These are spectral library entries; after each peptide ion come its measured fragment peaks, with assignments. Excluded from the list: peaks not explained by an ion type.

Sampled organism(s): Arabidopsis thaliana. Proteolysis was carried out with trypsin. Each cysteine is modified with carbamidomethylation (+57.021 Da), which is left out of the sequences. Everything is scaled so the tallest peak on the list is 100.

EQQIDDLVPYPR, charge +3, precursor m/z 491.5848
175.12 7 y1
213.16 3 internal LV
233.13 5 internal PY-CO
240.10 5 b2-H2O
255.14 7 y2-NH3
257.12 3 internal QQ
261.12 3 internal PY
266.65 19 y4++
272.17 11 y2
344.14 3 internal IDD
368.16 13 b3-H2O
386.17 3 b3
435.23 6 y3
472.20 5 internal QIDD
481.24 6 b4-H2O
532.29 100 y4
631.35 3 y5
711.29 5 b6-H2O
729.30 13 b6
824.37 3 b7-H2O
825.37 3 b7-NH3
842.38 9 b7
Match probability: 0.99

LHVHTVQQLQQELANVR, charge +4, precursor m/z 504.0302
175.12 9 y1
240.10 9 internal QE-H2O
242.15 5 internal QL
251.15 7 b2
257.12 5 internal QQ
258.11 6 internal QE
388.23 22 y3
406.22 8 y7-H2O++
408.23 20 b7++
459.27 78 y4
463.25 6 b8-H2O++
463.75 8 b8-NH3++
472.26 100 b8++
520.29 7 b9-NH3++
528.80 36 b9++
572.35 70 y5
592.83 22 b10++
648.35 5 b11-NH3++
656.86 13 b11++
669.38 7 b6-H2O
683.38 7 y6-H2O
687.39 10 b6
701.39 33 y6
721.38 10 b12++
812.43 10 y7-NH3
815.45 20 b7
829.45 27 y7
943.51 20 b8
1056.59 11 b9
Match probability: 0.99